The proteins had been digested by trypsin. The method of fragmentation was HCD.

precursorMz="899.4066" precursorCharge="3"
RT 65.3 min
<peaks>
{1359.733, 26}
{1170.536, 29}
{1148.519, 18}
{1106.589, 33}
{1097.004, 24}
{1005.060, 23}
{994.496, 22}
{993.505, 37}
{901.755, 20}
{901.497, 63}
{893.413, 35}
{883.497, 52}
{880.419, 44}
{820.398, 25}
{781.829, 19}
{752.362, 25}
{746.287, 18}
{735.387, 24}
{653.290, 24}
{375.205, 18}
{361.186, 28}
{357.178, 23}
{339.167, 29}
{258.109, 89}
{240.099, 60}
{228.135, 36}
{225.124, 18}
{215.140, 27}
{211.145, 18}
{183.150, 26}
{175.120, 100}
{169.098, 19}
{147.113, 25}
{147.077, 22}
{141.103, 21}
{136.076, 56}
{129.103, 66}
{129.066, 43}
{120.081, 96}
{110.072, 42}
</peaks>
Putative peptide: EQVFSTYSDNQPGVLIQVYEGER with a calcium ion in place of two protons (+37.947 Da); the site is not settled
Confidence: 0.90
Observed mass: 2695.198 Da
Interpreted peaks:
y1 175.120
y3 361.186
y5 653.290
y6 752.362
y7 880.419
y8 993.505
y9 1106.589
y12 1359.733
y19^2 1097.004
y20^2 1170.536
b2 258.109
b3 357.178
y13-18^2 735.387
b2-18 240.099
b3-18 339.167
precursor-18^3 893.413
int QV 228.135
int QVF 375.205
immonium F 120.081
immonium Y 136.076